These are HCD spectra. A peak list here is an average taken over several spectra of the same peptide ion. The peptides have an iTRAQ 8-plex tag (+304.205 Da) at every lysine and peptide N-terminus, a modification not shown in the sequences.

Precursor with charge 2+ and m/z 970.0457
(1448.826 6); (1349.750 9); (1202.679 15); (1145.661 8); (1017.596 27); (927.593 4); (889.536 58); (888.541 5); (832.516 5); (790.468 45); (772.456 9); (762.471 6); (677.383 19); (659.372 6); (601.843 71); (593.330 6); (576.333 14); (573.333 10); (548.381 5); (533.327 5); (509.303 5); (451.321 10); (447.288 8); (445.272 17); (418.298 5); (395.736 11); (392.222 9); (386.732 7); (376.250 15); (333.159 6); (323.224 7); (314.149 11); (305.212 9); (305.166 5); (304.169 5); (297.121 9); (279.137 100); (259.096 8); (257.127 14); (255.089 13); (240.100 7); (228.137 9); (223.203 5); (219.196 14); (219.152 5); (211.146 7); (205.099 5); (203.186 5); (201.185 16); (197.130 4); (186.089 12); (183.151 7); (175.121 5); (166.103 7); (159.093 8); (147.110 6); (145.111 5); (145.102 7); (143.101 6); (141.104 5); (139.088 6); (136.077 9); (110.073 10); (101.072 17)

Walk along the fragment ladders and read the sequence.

The precursor sits at m/z 970.0457 with charge 2+, so the neutral mass is 1938.077 Da.

With a proton (1.007) as the starting point, the b ladder from the N-terminus reads:
b1 376.250: +375.243 = A with the terminal +304.21
b2 447.288: +71.038 = A
b3 576.333: +129.045 = E
b4 677.383: +101.050 = T
b5 790.468: +113.085 = L/I
b6 889.536: +99.068 = V
b7 1017.596: +128.060 = Q
b8 1145.661: +128.065 = Q
b9 1202.679: +57.018 = G
b10 1349.750: +147.071 = F
b11 1448.826: +99.076 = V
The whole peptide (MH+ - H2O) lies 472.25 above the last b ion, matching an unresolved gap

Reading, N- to C-terminus: AAETLVQQGFV(472.25 Da) (unresolved stretches are given as masses). L stands for leucine or isoleucine, which have the same mass.

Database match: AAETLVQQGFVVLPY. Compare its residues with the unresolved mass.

472.25 Da is VLPY, whose residues add up to 472.269.
Peptide mass: 1938.077 Da (calculated).

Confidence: 99%
Fragment matches:
ion	m/z
Q immonium	101.072
Y immonium	136.077
LP-CO internal	183.151
QG internal	186.089
GF internal	205.099
LP internal	211.146
VQ internal	228.137
QQ internal	257.127
y2	279.137
GFV internal	304.169
intact tag	305.212
QQG internal	314.149
QGF internal	333.159
b1	376.250
y3	392.222
b2	447.288
b3	576.333
b4-H2O	659.372
b4	677.383
a5	762.471
b5-H2O	772.456
b5	790.468
b6	889.536
b7	1017.596
b8	1145.661
b9	1202.679
b10	1349.750
b11	1448.826